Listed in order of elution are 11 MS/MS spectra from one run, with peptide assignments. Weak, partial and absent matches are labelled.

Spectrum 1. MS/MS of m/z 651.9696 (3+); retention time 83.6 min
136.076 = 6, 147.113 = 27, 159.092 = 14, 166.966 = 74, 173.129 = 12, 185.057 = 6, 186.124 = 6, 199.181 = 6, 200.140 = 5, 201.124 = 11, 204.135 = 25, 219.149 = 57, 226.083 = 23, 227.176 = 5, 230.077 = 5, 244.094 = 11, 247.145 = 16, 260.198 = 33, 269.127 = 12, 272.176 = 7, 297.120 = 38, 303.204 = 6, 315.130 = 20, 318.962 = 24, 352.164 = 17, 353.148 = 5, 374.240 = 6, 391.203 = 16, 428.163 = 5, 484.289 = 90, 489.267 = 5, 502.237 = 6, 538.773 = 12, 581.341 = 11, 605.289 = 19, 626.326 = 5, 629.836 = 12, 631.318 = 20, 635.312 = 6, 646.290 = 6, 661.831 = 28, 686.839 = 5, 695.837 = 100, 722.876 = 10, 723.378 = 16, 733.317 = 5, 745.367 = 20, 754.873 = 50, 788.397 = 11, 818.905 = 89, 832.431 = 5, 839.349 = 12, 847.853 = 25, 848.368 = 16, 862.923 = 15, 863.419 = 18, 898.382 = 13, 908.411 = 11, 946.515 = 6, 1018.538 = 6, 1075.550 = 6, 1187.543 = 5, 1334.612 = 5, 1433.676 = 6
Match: ENAMWLSTIHHDQPM[Oxidation]K
Confidence in the match: strong, 90%
Ions assigned:
147.113,y(1)
159.092,imm W
226.083,b(2)-H2O
244.094,b(2)
297.120,b(3)-H2O
315.130,b(3)
391.203,y(3)
428.163,b(4)-H2O
502.237,y(4)-NH3
605.289,y(10)²⁺
629.836,y(11)-CH4SO²⁺
646.290,prec-NH3³⁺
661.831,y(11)²⁺
722.876,y(12)-CH4SO²⁺
723.378,y(12)-CH4SO²⁺ iso1
754.873,y(12)²⁺
908.411,y(7)

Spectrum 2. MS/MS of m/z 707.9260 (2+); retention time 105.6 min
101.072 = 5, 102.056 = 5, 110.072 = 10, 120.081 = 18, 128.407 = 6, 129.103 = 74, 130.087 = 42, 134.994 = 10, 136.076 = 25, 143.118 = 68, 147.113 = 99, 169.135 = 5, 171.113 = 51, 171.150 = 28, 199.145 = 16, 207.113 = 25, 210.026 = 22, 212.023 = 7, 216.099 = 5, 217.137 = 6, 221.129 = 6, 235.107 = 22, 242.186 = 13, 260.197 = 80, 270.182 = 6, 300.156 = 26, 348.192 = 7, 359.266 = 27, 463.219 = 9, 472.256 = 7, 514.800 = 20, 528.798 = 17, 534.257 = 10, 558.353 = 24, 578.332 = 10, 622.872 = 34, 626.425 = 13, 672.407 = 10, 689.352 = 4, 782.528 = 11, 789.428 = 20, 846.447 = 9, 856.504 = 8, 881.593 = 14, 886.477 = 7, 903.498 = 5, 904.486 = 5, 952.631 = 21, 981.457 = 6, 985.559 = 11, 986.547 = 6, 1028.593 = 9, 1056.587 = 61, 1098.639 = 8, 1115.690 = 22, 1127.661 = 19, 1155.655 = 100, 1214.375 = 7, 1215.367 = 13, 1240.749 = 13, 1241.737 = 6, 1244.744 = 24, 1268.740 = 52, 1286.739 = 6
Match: AVEYAVRGPIVLK
Confidence in the match: very strong, 99%
Ions assigned:
102.056,imm E
129.103,y(1)-H2O
130.087,y(1)-NH3
136.076,imm Y
143.118,a(2)
147.113,y(1)
171.113,b(2)
207.113,YA-CO internal
235.107,YA internal
242.186,y(2)-H2O
260.197,y(2)
300.156,b(3)
359.266,y(3)
463.219,b(4)
472.256,b(9)²⁺
528.798,b(10)²⁺
534.257,b(5)
558.353,y(10)²⁺
578.332,b(11)²⁺
622.872,y(11)²⁺
626.425,y(6)
672.407,y(12)²⁺
782.528,y(7)
789.428,b(7)
846.447,b(8)
881.593,y(8)
952.631,y(9)
1028.593,a(10)
1056.587,b(10)
1115.690,y(10)
1127.661,a(11)
1155.655,b(11)
1240.749,a(12)
1244.744,y(11)
1268.740,b(12)

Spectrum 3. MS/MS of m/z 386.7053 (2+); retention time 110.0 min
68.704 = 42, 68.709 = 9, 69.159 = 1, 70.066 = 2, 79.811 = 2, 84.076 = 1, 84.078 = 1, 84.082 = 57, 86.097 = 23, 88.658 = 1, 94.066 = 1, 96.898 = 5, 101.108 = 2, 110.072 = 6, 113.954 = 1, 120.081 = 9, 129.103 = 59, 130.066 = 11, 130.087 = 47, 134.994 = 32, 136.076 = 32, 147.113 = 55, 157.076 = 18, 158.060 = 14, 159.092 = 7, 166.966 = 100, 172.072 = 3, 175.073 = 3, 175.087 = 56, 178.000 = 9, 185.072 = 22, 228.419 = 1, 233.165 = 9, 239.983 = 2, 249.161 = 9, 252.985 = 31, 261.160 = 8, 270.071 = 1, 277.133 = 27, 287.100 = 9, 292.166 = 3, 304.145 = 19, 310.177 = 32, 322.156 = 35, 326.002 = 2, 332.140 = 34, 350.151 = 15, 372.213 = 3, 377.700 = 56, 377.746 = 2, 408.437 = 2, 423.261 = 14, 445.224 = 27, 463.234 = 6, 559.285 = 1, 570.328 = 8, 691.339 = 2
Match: KDPGMPK
Confidence in the match: very weak, 30%
Ions assigned:
70.066,imm P
84.082,imm K-NH3
101.108,a(1)
129.103,y(1)-H2O
130.087,y(1)-NH3
147.113,y(1)
377.700,prec-H2O²⁺

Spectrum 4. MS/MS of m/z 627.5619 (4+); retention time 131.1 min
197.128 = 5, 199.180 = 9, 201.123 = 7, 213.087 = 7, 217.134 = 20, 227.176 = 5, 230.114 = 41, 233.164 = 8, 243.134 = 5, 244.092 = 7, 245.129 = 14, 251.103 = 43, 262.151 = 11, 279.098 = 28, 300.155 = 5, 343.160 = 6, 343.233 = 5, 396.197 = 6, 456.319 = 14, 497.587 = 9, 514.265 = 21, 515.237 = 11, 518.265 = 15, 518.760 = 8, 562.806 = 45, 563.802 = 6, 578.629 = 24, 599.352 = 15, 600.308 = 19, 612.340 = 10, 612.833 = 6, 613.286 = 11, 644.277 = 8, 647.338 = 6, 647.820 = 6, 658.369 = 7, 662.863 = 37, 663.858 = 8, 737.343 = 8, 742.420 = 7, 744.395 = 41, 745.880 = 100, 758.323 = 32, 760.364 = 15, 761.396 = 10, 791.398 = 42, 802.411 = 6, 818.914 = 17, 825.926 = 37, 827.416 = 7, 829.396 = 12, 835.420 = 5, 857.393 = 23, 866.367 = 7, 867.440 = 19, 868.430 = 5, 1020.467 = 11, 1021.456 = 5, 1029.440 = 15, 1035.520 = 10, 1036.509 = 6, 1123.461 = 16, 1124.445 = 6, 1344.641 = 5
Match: RGWDENVYYTVPLVRHMESR
Confidence in the match: strong, 90%
Ions assigned:
262.151,y(2)
343.160,ENV internal
515.237,b(4)
562.806,y(9)²⁺
612.340,y(10)²⁺
644.277,b(5)
662.863,y(11)²⁺
744.395,y(12)²⁺
758.323,b(6)
825.926,y(13)²⁺
829.396,a(7)
857.393,b(7)

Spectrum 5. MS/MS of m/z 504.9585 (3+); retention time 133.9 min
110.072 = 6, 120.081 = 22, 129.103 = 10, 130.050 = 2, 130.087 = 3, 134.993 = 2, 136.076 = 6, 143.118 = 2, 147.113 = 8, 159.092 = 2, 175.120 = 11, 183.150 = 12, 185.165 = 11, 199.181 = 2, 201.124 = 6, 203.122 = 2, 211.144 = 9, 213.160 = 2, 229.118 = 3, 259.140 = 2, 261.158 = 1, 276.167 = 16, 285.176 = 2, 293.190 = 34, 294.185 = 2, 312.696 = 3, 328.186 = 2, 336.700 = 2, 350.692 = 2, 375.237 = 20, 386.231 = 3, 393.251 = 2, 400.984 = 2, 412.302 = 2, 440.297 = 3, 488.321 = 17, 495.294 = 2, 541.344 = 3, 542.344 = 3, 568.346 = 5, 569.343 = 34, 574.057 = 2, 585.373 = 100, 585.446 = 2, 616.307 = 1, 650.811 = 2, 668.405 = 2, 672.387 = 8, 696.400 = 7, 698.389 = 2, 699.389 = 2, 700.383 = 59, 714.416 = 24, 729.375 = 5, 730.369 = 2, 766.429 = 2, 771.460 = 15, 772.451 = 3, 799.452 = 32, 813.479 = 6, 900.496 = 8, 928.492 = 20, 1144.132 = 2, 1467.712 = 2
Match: ARVLEMVEPLVTR
Confidence in the match: very strong, 99%
Ions assigned:
175.120,y(1)
183.150,PL-CO internal
185.165,VL-CO internal
201.124,VT internal
211.144,PL internal
213.160,VL internal
229.118,VE internal
259.140,y(2)-NH3
276.167,y(2)
285.176,b(5)²⁺
293.190,y(5)²⁺
350.692,b(6)²⁺
375.237,y(3)
412.302,a(4)
440.297,b(4)
488.321,y(4)
541.344,a(5)
568.346,y(5)-NH3
569.343,b(5)
585.373,y(5)
672.387,a(6)
696.400,y(6)-H2O
700.383,b(6)
714.416,y(6)
771.460,a(7)
799.452,b(7)
813.479,y(7)
900.496,a(8)
928.492,b(8)

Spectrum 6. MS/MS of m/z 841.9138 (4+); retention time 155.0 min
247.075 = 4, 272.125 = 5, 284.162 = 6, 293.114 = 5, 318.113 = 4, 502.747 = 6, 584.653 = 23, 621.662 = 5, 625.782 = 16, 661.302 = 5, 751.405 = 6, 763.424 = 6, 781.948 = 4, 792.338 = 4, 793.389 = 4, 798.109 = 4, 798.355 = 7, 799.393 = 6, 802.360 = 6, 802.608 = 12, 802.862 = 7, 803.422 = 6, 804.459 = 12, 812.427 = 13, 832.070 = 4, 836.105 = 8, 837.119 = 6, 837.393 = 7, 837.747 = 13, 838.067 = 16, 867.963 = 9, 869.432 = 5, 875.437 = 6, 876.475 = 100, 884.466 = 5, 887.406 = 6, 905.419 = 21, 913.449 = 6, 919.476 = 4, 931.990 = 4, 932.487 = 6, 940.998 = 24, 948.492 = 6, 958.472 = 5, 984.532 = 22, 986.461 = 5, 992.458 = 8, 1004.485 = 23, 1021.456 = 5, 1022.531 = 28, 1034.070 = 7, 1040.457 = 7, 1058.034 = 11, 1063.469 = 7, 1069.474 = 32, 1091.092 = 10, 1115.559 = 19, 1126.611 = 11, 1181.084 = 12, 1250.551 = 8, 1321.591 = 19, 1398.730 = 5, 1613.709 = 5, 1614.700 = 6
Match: FFDHSGTLVMDAYEPEISRLHDSLATERK
Confidence in the match: strong, 90%
Ions assigned:
247.075,MD internal
293.114,YE internal
318.113,MDA internal
502.747,b(9)²⁺
584.653,y(15)³⁺
625.782,b(11)²⁺
661.302,b(12)²⁺
763.424,y(13)²⁺
792.338,b(7)
798.355,b(14)-H2O²⁺
804.459,y(7)
867.963,y(15)-NH3²⁺
876.475,y(15)²⁺
887.406,b(8)-H2O
905.419,b(8)
919.476,y(8)
931.990,y(16)-H2O²⁺
932.487,y(16)-NH3²⁺
940.998,y(16)²⁺
1004.485,b(9)
1022.531,y(17)²⁺
1058.034,y(18)²⁺
1115.559,y(19)²⁺
1181.084,y(20)²⁺
1250.551,b(11)
1321.591,b(12)
1613.709,b(14)
1614.700,b(14) iso1

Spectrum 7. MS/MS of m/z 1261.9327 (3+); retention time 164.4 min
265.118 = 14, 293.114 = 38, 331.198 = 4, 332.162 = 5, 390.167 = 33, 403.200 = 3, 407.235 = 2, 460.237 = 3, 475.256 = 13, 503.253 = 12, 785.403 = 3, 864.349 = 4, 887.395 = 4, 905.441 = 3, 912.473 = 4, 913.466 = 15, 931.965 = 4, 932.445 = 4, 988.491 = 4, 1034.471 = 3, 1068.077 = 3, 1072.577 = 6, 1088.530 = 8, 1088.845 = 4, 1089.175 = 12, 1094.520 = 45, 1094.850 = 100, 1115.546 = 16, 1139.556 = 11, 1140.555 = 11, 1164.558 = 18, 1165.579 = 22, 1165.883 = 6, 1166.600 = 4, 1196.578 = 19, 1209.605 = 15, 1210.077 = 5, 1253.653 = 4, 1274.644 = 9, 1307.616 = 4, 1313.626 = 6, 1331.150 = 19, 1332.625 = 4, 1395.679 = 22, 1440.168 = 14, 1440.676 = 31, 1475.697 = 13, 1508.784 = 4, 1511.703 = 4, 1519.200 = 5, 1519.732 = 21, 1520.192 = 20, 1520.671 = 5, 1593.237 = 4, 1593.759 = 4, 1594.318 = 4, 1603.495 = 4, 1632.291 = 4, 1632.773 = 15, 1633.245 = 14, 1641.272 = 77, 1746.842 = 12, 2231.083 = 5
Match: YEPIPFSASMNESTPTGITDHIAQGPEPNLEESPK
Confidence in the match: strong, 90%
Ions assigned:
265.118,a(2)
293.114,b(2)
331.198,y(3)
332.162,PFS internal
390.167,b(3)
403.200,PFSA internal
460.237,y(4)
475.256,a(4)
503.253,b(4)
905.441,b(8)
913.466,y(8)
1115.546,y(21)²⁺
1139.556,y(10)
1140.555,y(10) iso1
1164.558,y(33)³⁺
1196.578,y(11)
1209.605,y(23)²⁺
1307.616,y(12)-NH3
1331.150,y(25)²⁺
1395.679,y(13)
1440.168,y(27)²⁺
1440.676,y(27)²⁺ iso1
1475.697,y(28)²⁺
1508.784,y(14)
1519.200,y(29)²⁺
1632.291,y(31)-H2O²⁺
1632.773,y(31)-NH3²⁺
1641.272,y(31)²⁺

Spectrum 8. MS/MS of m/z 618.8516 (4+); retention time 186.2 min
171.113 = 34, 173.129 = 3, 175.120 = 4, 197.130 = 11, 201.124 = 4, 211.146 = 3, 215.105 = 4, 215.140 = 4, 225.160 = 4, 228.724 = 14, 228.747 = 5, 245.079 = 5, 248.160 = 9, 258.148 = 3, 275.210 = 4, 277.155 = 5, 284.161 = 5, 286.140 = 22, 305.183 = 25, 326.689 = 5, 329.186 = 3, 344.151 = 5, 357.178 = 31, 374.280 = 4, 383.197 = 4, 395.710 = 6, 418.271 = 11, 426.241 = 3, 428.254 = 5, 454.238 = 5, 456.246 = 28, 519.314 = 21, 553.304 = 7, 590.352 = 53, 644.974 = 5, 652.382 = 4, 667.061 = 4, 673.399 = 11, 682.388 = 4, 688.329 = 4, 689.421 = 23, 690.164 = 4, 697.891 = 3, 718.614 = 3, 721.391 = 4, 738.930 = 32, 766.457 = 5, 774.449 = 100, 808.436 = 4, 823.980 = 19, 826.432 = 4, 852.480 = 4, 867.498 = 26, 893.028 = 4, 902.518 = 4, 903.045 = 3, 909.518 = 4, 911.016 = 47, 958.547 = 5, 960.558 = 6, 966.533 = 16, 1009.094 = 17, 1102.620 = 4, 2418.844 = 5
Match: VAVDAPVSSVALRQLGGYVATIGTK
Confidence in the match: very strong, 99%
Ions assigned:
171.113,b(2)
197.130,PV internal
201.124,y(4)-NH3²⁺
215.105,VD internal
215.140,TI internal
248.160,y(2)
284.161,PVS internal
286.140,AVD internal
305.183,y(3)
357.178,AVDA internal
418.271,y(4)
428.254,a(5)
456.246,b(5)
519.314,y(5)
553.304,b(6)
590.352,y(6)
682.388,y(13)²⁺
689.421,y(7)
721.391,b(8)-H2O
738.930,y(14)²⁺
774.449,y(15)²⁺
823.980,y(16)²⁺
826.432,b(9)
852.480,y(8)
867.498,y(17)²⁺
911.016,y(18)²⁺
960.558,y(19)²⁺
966.533,y(10)

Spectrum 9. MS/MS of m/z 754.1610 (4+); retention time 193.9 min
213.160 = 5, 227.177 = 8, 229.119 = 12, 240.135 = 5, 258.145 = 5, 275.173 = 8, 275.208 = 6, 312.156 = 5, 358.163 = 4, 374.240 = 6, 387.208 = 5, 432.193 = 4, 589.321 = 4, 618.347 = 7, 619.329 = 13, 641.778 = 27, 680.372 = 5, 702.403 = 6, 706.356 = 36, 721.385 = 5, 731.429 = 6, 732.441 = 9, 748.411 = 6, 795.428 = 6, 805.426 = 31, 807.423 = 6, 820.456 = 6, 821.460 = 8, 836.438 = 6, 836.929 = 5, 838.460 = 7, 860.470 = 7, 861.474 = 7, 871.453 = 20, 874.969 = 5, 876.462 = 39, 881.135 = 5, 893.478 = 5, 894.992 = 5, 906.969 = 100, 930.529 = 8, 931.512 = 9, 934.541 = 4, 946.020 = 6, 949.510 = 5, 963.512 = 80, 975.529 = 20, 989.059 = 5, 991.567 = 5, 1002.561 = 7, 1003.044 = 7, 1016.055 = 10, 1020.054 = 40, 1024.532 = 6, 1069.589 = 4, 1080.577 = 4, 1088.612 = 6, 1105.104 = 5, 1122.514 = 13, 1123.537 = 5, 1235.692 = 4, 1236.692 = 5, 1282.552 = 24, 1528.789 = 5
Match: KPM[Oxidation]VVLGSSALQRDDGAAILVAVSNMVQK
Confidence in the match: strong, 90%
Ions assigned:
213.160,VL internal
227.177,IL internal
258.145,y(2)-NH3
275.173,y(2)
374.240,y(3)
432.193,VSNM internal
619.329,y(5)
680.372,b(20)³⁺
706.356,y(6)
805.426,y(7)
807.423,b(15)²⁺
871.453,b(17)²⁺
876.462,y(8)
906.969,b(18)²⁺
963.512,b(19)²⁺
975.529,y(9)
1020.054,b(20)²⁺
1069.589,b(21)²⁺
1088.612,y(10)
1105.104,b(22)²⁺
Looks chimeric with: VEELLHVIGPFYEIVEDKK [z=3] - b(2) 229.119, y(2) 275.208, b(3) 358.163, y(5) 618.347, b(6) 721.385, y(6) 731.429, b(7) 820.456, y(7) 860.470

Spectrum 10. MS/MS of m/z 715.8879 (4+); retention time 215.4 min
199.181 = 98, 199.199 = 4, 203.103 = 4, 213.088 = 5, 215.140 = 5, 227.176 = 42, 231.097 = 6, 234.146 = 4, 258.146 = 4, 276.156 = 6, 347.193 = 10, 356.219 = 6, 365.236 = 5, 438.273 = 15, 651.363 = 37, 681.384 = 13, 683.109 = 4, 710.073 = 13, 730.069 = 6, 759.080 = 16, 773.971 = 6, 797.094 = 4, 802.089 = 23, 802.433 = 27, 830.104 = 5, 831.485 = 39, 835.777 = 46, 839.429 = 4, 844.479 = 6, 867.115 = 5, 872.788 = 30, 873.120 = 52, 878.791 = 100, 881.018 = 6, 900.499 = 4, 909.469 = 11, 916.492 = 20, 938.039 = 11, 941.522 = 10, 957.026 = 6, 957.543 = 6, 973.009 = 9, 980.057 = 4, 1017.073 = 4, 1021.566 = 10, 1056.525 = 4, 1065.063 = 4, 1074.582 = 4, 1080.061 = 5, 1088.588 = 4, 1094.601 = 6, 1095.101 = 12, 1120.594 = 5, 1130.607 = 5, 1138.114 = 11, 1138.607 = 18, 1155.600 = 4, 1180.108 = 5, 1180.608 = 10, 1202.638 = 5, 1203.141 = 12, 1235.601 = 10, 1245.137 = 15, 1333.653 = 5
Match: LLETESFQLNRIDTGWLDRLIAEK
Confidence in the match: very strong, 99%
Ions assigned:
199.181,a(2)
203.103,ET-CO internal
213.088,ET-H2O internal
227.176,b(2)
231.097,ET internal
258.146,y(2)-H2O
276.156,y(2)
347.193,y(3)
356.219,b(3)
365.236,y(6)²⁺
651.363,y(11)²⁺
730.069,y(18)³⁺
759.080,y(19)³⁺
802.089,y(20)³⁺
835.777,y(21)³⁺
878.791,y(22)³⁺
900.499,y(15)²⁺
916.492,y(23)³⁺
1094.601,y(18)²⁺
1095.101,y(18)²⁺ iso1
1138.114,y(19)²⁺
1138.607,y(19)²⁺ iso1
1202.638,y(20)²⁺
1203.141,y(20)²⁺ iso1

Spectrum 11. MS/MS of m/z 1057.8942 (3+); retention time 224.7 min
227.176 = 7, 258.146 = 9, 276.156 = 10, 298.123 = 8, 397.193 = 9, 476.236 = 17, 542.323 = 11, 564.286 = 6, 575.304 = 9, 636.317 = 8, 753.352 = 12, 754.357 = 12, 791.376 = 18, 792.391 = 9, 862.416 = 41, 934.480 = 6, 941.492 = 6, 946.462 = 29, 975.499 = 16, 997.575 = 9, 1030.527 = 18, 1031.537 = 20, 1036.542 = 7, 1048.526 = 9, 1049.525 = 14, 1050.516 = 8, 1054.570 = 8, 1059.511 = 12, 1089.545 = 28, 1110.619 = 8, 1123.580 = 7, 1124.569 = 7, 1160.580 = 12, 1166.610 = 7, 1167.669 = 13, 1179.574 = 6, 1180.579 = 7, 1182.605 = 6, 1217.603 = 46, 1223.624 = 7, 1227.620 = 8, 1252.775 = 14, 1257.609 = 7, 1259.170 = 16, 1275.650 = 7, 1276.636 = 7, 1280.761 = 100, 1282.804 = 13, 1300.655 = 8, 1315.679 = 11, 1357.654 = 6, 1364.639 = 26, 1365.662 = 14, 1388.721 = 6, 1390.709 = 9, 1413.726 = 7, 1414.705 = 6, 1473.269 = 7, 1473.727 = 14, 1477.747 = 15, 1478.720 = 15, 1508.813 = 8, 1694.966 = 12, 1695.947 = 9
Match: LISEVIGERLGIPMSVLM[Oxidation]GANIASEVAEEK
Confidence in the match: very strong, 99%
Ions assigned:
227.176,b(2)
258.146,y(2)-H2O
276.156,y(2)
476.236,y(4)
542.323,b(5)
575.304,y(5)
791.376,y(7)
862.416,y(8)
946.462,y(18)²⁺
975.499,y(9)
997.575,b(9)
1089.545,y(10)
1160.580,y(11)
1167.669,b(11)
1217.603,y(12)
1280.761,b(12)
1315.679,y(25)²⁺
1364.639,y(13)
1413.726,y(14)-CH4SO
1473.269,y(28)²⁺
1694.966,b(16)

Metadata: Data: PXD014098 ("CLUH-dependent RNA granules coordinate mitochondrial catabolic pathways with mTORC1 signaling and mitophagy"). The sample analysed here came from Mus musculus. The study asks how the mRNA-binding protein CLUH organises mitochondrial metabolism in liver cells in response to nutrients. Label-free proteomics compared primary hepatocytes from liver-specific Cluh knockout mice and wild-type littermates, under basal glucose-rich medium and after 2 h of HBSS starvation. The sample was digested using trypsin. Mass spectrometer: Q Exactive. Fragmentation method: HCD.